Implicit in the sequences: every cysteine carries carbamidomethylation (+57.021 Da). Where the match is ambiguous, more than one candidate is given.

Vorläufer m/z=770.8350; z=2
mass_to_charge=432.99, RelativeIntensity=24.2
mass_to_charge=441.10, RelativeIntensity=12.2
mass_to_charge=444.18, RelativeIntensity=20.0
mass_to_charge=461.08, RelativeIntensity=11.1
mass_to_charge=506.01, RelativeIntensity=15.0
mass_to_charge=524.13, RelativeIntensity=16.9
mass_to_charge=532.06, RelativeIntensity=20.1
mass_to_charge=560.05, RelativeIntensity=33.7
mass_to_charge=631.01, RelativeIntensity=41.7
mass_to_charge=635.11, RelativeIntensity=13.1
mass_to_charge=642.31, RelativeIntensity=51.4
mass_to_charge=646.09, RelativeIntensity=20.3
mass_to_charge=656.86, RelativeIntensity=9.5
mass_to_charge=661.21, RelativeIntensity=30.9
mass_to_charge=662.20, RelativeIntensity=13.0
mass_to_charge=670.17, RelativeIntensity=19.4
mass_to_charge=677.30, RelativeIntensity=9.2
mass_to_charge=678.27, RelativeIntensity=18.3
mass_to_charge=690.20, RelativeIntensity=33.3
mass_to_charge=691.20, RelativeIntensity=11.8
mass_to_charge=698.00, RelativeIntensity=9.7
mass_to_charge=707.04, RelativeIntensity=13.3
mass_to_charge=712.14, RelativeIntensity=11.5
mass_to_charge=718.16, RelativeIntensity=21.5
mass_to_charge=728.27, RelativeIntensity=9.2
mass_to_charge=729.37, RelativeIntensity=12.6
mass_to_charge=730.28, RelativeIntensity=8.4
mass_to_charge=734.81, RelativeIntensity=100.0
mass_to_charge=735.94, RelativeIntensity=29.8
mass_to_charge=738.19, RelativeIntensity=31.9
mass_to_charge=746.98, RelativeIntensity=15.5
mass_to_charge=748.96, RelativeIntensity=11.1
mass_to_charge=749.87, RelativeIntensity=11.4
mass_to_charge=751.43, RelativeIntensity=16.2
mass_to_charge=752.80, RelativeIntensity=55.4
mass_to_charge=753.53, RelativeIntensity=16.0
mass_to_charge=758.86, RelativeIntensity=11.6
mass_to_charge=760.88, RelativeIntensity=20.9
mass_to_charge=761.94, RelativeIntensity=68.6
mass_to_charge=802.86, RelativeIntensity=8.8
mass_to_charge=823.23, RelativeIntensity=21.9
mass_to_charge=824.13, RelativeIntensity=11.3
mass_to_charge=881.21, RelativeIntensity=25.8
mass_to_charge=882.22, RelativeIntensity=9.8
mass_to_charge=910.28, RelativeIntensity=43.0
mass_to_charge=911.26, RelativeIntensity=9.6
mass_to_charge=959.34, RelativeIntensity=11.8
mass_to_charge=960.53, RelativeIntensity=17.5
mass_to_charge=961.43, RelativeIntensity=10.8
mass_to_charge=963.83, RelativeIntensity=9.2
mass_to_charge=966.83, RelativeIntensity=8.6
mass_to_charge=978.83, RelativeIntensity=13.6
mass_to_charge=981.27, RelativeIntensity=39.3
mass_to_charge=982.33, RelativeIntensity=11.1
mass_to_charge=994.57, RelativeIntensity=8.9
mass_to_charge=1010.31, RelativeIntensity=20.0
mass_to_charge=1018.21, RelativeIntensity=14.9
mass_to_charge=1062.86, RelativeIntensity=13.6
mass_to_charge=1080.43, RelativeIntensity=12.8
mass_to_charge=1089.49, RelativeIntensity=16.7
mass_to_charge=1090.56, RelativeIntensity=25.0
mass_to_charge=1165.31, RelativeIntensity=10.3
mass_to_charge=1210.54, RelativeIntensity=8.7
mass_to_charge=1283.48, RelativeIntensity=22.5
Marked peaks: y(4) 506.01, y(5) 635.11, y(7) 823.23, y(8) 910.28, y(9) 981.27, y(10) 1080.43, b(4) 461.08, b(5) 560.05, b(6) 631.01, b(7) 718.16, a(4) 432.99, a(5) 532.06, prec-H2O++ 761.94, y(7) 13C 824.13, y(8) 13C 911.26, y(9) 13C 982.33
Best candidate: (pyro)-QEGYVASSTEAEMR
P(correct): 0.99
Next best: none
Formula: C63H97N17O26S; Monoisotopic mass: 1539.6511 Da; Error: +2.8 ppm; Explained intensity: 30%; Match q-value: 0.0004

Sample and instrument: Proteolysis was carried out with trypsin. For these spectra the fragmentation method was CID. Low-resolution MS/MS; allow 0.5 m/z on fragment masses.